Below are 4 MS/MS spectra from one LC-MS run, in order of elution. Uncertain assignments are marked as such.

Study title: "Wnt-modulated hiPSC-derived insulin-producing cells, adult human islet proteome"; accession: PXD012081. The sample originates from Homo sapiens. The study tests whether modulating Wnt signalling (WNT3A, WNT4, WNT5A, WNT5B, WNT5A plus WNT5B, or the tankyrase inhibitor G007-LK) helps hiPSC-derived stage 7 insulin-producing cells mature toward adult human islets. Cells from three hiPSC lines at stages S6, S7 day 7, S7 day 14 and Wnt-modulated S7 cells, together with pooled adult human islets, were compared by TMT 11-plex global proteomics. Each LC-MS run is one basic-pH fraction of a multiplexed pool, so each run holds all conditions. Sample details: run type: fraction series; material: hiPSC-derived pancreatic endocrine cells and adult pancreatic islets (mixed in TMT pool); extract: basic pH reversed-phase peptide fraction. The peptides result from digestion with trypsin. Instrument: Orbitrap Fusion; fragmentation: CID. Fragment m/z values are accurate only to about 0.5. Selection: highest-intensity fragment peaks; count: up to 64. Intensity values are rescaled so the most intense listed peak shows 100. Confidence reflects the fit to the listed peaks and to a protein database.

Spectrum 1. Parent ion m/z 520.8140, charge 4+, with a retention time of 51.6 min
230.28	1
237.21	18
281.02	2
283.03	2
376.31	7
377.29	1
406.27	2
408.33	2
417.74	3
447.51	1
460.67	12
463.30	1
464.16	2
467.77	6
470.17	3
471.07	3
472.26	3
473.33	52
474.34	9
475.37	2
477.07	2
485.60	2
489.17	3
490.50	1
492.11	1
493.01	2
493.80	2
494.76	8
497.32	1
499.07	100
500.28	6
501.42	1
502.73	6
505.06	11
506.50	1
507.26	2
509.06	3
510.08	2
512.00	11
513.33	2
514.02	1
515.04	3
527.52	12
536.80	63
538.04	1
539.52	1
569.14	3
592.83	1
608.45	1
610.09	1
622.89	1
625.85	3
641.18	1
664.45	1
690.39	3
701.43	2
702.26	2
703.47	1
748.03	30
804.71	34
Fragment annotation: {"y1": 376.31, "y2": 473.33, "y2++": 237.21, "y6++": 472.26, "b7++": 625.85, "b8++": 690.39, "b8+++": 460.67, "b9++": 748.03, "b9+++": 499.07, "b10++": 804.71, "b10+++": 536.80, "y1 isotope": 377.29, "y2 isotope": 474.34}
Rank 1: (tmt)-LHK(tmt)GENIEDIPK(tmt), 90%
Modified residues: a TMT 6/10/11-plex tag on the N-terminus, a TMT 6/10/11-plex tag on K3 and a TMT 6/10/11-plex tag on K12
Chemical formula: C85[13C]12H161N20[15N]3O26
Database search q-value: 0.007

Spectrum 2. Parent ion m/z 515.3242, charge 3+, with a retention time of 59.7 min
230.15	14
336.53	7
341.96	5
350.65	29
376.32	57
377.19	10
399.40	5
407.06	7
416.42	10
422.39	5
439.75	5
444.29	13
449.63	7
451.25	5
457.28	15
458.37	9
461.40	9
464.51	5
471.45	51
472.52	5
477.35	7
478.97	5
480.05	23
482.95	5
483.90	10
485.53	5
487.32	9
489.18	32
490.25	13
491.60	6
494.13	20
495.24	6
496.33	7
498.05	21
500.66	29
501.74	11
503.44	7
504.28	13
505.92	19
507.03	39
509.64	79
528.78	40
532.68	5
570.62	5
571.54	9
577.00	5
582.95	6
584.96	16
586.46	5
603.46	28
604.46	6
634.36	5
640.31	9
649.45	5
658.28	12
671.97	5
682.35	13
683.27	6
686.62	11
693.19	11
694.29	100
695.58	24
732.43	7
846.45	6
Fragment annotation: {"y1": 376.32, "y2": 489.18, "y3": 603.46, "y4": 732.43, "b3": 570.62, "b4++": 350.65, "b7++": 528.78, "b8++": 584.96, "y3-NH3": 586.46, "b6++ or a2": 471.45, "p-H2O+++": 509.64, "y1 isotope": 377.19, "y2 isotope": 490.25, "y3 isotope": 604.46}
Rank 1: (tmt)-LRAEIENIK(tmt), 75%

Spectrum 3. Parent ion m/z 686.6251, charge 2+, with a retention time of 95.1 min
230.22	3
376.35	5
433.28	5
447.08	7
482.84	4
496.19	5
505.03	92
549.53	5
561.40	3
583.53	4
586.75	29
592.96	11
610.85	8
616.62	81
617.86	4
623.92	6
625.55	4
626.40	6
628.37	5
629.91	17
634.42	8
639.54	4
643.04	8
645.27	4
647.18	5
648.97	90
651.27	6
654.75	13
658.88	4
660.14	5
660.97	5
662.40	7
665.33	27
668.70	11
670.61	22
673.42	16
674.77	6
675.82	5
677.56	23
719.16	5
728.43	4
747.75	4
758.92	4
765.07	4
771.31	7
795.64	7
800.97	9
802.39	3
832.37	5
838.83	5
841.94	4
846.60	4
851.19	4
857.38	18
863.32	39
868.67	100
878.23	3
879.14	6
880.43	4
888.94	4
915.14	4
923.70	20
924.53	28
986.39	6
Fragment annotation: nothing assigned
Rank 1: no confident match

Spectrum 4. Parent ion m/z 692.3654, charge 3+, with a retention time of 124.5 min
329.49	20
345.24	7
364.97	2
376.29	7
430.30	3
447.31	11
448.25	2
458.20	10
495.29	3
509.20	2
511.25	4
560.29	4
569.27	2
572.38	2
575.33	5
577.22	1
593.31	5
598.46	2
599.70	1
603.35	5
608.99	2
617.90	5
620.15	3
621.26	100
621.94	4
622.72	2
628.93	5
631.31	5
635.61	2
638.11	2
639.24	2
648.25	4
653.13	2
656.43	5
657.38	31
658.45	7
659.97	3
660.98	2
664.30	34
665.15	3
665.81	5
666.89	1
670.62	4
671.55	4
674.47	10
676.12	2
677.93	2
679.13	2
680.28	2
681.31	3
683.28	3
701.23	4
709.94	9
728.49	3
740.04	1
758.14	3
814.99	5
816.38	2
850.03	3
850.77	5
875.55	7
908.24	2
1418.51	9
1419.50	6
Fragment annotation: nothing assigned
Rank 1: no peptide assigned